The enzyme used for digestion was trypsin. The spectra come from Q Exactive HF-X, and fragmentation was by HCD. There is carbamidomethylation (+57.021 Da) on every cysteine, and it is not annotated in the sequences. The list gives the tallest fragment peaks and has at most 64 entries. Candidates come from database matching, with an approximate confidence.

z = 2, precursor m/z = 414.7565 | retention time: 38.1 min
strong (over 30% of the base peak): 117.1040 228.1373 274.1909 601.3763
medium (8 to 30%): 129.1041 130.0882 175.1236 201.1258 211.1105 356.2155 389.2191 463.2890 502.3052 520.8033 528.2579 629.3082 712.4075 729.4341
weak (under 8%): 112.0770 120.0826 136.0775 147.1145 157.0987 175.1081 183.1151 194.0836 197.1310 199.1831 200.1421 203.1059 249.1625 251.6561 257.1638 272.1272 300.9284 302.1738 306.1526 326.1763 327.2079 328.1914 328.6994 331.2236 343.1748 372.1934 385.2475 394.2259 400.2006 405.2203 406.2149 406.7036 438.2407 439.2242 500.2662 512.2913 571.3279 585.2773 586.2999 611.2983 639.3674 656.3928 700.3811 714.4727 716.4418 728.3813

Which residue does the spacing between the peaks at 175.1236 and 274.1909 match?
The separation is 99.0673, consistent with valine (V) at residue mass 99.0684.

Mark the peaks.
y1 at 175.1236, y2 at 274.1909, y3 at 389.2191, y4 at 502.3052, y4++ at 251.6561, y5 at 601.3763, y6 at 729.4341, b2 at 228.1373, b3 at 327.2079, y2-NH3 at 257.1638, y3-NH3 at 372.1934, y6-NH3 at 712.4075, y6-H2O++ at 356.2155, b2-NH3 at 211.1105, a2 at 200.1421, VID internal at 328.1914

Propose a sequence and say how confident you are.
VQVIDVR
Certainty: secure

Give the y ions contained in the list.
y1, y2, y3, y4, y5 and y6.

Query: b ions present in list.
b2 and b3.